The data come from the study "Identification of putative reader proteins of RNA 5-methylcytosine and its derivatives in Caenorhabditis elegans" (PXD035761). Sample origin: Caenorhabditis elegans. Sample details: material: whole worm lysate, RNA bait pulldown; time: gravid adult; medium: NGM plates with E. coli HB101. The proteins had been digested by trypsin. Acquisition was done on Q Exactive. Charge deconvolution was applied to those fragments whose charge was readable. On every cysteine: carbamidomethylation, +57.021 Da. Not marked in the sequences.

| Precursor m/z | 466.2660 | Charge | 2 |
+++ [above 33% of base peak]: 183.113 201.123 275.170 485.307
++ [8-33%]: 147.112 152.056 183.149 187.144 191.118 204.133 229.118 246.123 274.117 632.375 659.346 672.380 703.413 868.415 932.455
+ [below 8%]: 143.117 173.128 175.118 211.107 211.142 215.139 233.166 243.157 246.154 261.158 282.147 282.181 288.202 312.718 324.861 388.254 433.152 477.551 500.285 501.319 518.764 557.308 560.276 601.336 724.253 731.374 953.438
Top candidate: EVAFPIAGK
Estimated confidence: very high, 99%
Modified residues: none | Formula: C44H70N10O12 | Error: -0.0 ppm | Share of listed intensity explained: 55% | Cleavages seen: 7 of 8 | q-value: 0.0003 | From protein: Acetyl-CoA hydrolase (acer-1, Q18599) | Order not fixed by the main ion series: E1-V2
Ion assignments: {"y1": 147.112, "int(PI-CO)": 183.149, "a2": 201.123, "y2": 204.133, "b2-H2O": 211.107, "int(PI)": 211.142, "b2": 229.118, "y5^2+": 243.157, "y3": 275.170, "b3-H2O": 282.147, "int(PIA)": 282.181, "y4": 388.254, "y5": 485.307, "y6": 632.375, "y7": 703.413}